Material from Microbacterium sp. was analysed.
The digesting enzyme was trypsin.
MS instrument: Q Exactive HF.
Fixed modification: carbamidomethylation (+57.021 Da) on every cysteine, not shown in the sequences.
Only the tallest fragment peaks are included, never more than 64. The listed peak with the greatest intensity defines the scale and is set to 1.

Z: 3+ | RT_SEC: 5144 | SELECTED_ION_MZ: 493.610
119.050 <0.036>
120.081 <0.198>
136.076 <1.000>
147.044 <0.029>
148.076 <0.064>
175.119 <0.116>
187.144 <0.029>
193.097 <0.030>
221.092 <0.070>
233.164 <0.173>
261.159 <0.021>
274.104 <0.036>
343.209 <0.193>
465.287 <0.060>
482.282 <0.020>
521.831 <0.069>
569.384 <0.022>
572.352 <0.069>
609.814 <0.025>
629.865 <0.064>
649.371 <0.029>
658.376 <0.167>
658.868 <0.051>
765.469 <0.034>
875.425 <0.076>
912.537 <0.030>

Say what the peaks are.
immonium Y 136.076
immonium F 120.081
y3 343.209
internal-LF-CO 233.164
y12^2 658.376
y1 175.119
b2 221.092
y10^2 572.352
y9^2 521.831
y11^2 629.865
y8^2 465.287
internal-GDT 274.104
y7-NH3 765.469
a2 193.097
y8-NH3 912.537
y12-H2O^2 649.371
internal-LF 261.159
y4-NH3 482.282

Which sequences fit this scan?
1) YGDTLFAVLRPAR [confident]

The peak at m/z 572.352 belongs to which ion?
At m/z 572.352 the ion is y10^2, which denotes the last 10 residues (TLFAVLRPAR), charge 2+.